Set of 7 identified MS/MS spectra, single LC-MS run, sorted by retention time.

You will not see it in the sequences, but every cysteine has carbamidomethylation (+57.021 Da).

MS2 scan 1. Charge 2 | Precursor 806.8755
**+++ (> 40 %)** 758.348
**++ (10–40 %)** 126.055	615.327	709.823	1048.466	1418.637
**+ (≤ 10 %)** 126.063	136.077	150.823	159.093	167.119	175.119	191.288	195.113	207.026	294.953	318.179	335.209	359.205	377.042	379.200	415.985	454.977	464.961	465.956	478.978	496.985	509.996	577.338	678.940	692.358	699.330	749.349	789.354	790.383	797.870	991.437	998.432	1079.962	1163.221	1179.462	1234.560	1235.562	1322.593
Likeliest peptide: PPPSWGSSSDQQPSR
Est. probability: 99%
Assignments:
W immonium 159.093
a2 167.119
y1 175.119
b2 195.113
y3 359.205
b4 379.200
y5 615.327
y13++ 709.823
y14-H2O++ 749.349
y14++ 758.348
parent-H2O++ 797.870
y9 991.437
b10 998.432
y10 1048.466
y11 1234.560
y11 M+1 1235.562
y13 1418.637

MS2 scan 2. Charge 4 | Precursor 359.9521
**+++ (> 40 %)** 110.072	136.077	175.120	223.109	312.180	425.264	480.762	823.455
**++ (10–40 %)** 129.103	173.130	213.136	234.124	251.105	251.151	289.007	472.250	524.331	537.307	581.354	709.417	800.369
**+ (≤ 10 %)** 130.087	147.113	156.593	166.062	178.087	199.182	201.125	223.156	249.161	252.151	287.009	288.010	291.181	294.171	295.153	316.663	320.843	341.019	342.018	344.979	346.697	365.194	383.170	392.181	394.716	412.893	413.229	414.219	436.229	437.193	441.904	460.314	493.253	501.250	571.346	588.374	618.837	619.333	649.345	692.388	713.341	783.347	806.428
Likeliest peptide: LSYLHNQGVIHR
Est. probability: 99%
Assignments:
H immonium 110.072
Y immonium 136.077
y2++ 156.593
a2 173.130
y1 175.120
b2 201.125
y3++ 213.136
internal-SY-CO 223.109
internal-LH-CO 223.156
internal-SY 251.105
internal-LH 251.151
y5++ 291.181
y2-H2O 294.171
y2-NH3 295.153
y2 312.180
y8+++ 320.843
y6-NH3++ 346.697
internal-LHN 365.194
y10+++ 412.893
y10+++ M+1 413.229
internal-YLH 414.219
y3 425.264
internal-HNQG 437.193
y11+++ 441.904
y8-NH3++ 472.250
y8++ 480.762
internal-LHNQ 493.253
internal-SYLH 501.250
y4 524.331
y9++ 537.307
y5 581.354
y10++ 618.837
y6-NH3 692.388
y6 709.417
y7-NH3 806.428
y7 823.455

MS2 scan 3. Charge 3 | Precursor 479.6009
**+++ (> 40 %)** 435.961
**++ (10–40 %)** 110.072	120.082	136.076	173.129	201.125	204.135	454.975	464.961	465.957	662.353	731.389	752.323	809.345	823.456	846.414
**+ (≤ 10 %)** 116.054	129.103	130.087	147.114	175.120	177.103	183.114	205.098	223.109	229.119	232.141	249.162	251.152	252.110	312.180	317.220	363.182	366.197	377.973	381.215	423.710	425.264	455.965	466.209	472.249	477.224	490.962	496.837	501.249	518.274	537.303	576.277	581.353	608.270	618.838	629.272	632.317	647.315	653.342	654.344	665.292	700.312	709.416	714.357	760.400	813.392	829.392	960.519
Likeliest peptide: LSYLHNQGVIHR
Est. probability: 99%
Assignments:
H immonium 110.072
Y immonium 136.076
a2 173.129
y1 175.120
b2-H2O 183.114
b2 201.125
y2 312.180
y3 425.264
y8-NH3++ 472.249
internal-SYLH 501.249
y9++ 537.303
y5 581.353
y10++ 618.838
y11-H2O++ 653.342
y11++ 662.353
y6 709.416
y7 823.456
y8 960.519

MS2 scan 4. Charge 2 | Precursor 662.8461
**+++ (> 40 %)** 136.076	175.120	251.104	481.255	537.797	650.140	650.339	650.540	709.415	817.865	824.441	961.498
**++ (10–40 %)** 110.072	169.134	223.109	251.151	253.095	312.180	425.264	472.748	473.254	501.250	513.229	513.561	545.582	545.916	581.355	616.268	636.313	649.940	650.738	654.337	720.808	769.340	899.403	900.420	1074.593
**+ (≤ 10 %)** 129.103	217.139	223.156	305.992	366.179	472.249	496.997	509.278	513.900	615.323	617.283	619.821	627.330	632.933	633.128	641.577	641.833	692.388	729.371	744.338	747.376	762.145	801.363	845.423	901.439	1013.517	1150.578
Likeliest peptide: SYLHN[Deamidated]QGVIHR
Est. probability: 99%
Assignments:
H immonium 110.072
Y immonium 136.076
y1 175.120
a2 223.109
internal-LH-CO 223.156
b2 251.104
internal-LH 251.151
internal-HN[Deamidated] 253.095
y2 312.180
internal-LHN[Deamidated] 366.179
y3 425.264
y8-NH3++ 472.748
a4 473.254
y8++ 481.255
b4 501.250
y9++ 537.797
y5 581.355
b5 616.268
parent-NH3++ 654.337
y6-NH3 692.388
y6 709.415
b6 744.338
b7 801.363
y7 824.441
b8 900.420
y8 961.498
b9 1013.517
y9 1074.593
b10 1150.578

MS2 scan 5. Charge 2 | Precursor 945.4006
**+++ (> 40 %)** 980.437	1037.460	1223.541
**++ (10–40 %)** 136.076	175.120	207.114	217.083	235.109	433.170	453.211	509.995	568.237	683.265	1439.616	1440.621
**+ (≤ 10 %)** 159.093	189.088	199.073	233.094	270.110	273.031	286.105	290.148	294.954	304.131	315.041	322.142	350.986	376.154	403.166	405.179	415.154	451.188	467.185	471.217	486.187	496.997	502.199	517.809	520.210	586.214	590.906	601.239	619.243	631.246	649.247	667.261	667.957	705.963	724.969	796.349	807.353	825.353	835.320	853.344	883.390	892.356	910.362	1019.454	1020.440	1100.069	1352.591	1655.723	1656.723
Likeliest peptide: AYSESEWGPSLDDYDR
Est. probability: 99%
Assignments:
Y immonium 136.076
W immonium 159.093
y1 175.120
internal-SE-CO 189.088
internal-SE-H2O 199.073
a2 207.114
internal-SE 217.083
b2 235.109
y2 290.148
b3-H2O 304.131
b3 322.142
internal-SEW 403.166
b4-H2O 433.170
b4 451.188
y3 453.211
b5-H2O 520.210
y4 568.237
b6-H2O 649.247
b6 667.261
y5 683.265
y6 796.349
b7-H2O 835.320
b7 853.344
y7 883.390
b8-H2O 892.356
b8 910.362
y8 980.437
y9-H2O 1019.454
y9-NH3 1020.440
y9 1037.460
y10 1223.541
y11 1352.591
y12 1439.616
y12 M+1 1440.621

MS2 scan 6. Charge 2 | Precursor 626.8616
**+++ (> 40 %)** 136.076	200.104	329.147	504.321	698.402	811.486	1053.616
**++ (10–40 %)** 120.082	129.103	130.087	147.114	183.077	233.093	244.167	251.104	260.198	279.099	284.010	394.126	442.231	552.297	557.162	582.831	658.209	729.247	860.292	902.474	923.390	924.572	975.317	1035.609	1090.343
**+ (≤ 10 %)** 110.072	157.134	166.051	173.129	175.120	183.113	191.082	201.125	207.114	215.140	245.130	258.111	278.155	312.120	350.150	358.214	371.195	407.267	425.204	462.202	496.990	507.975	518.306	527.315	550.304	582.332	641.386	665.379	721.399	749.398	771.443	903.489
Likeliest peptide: AQELLGHPFLK
Est. probability: 99%
Assignments:
H immonium 110.072
F immonium 120.082
y1-H2O 129.103
y1-NH3 130.087
y1 147.114
b2-NH3 183.077
b2 200.104
internal-PF 245.130
internal-QE 258.111
y2 260.198
b3-NH3 312.120
b3 329.147
internal-PFL 358.214
internal-QEL 371.195
y3 407.267
b4-NH3 425.204
b4 442.231
y4 504.321
y9-H2O++ 518.306
y9++ 527.315
y10-H2O++ 582.332
y10-NH3++ 582.831
y5 641.386
y6 698.402
a7 721.399
b7 749.398
y7 811.486
y8 924.572
y9-H2O 1035.609
y9 1053.616

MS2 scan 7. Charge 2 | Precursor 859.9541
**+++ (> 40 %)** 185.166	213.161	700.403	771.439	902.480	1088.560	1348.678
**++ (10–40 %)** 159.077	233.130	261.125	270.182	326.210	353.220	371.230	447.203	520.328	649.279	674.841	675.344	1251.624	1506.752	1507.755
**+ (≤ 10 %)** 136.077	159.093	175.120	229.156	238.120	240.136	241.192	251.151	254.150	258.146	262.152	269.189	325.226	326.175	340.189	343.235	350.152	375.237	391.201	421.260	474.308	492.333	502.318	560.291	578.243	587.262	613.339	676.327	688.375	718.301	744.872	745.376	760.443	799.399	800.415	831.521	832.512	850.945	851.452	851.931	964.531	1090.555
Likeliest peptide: LVGTPYWMAPEVISR
Est. probability: 99%
Assignments:
Y immonium 136.077
internal-GT 159.077
W immonium 159.093
y1 175.120
a2 185.166
b2 213.161
internal-PY-CO 233.130
internal-VGT-H2O 240.136
internal-VGT 258.146
internal-PY 261.125
y2 262.152
b3 270.182
internal-PEV 326.175
a4 343.235
internal-YW 350.152
b4-H2O 353.220
b4 371.230
y3 375.237
internal-PYW 447.203
y4 474.308
internal-PYWM 578.243
b6-H2O 613.339
internal-PYWMA 649.279
y11++ 674.841
y11++ M+1 675.344
y6 700.403
y13-H2O++ 744.872
y13-H2O++ M+1 745.376
y7 771.439
parent-H2O++ 850.945
parent-H2O++ M+1 851.452
y8 902.480
y9 1088.560
y10 1251.624
y11 1348.678
y13 1506.752
y13 M+1 1507.755

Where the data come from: Species sampled: Homo sapiens. Frag. method: HCD.